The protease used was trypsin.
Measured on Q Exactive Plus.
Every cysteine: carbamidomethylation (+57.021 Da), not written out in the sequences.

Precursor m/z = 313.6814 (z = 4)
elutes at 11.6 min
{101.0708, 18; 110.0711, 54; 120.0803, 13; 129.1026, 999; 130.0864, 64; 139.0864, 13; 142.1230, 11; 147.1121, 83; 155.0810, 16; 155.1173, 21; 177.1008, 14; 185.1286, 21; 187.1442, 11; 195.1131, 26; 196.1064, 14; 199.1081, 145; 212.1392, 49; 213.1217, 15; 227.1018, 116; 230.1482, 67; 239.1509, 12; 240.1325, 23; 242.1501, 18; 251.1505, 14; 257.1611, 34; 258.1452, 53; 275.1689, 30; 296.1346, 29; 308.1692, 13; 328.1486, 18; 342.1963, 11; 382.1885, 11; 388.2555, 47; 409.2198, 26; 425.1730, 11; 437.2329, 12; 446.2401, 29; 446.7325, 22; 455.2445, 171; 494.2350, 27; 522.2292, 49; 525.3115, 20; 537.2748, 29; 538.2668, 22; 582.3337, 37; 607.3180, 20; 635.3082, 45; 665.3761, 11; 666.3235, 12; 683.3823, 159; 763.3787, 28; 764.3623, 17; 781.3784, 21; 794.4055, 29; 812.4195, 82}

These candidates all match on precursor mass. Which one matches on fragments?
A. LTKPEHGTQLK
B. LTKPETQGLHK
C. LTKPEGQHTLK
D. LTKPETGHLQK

D
Matched b and y fragment ions: 6 for A, 6 for B, 6 for C and 9 for D.

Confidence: 0.99
Assigned peaks: 101.0708 imm(Q); 110.0711 imm(H); 129.1026 y1-H2O; 130.0864 y1-NH3; 147.1121 y1; 187.1442 a2; 257.1611 y2-H2O; 258.1452 y2-NH3; 275.1689 y2; 296.1346 internal TGH; 308.1692 internal GHL; 328.1486 internal PET; 342.1963 y6²⁺; 388.2555 y3; 409.2198 internal TGHL; 425.1730 internal ETGH; 446.2401 y8-H2O²⁺; 446.7325 y8-NH3²⁺; 455.2445 y8²⁺; 522.2292 internal PETGH; 525.3115 y4; 582.3337 y5; 635.3082 internal PETGHL; 665.3761 y6-H2O; 683.3823 y6; 794.4055 y7-H2O; 812.4195 y7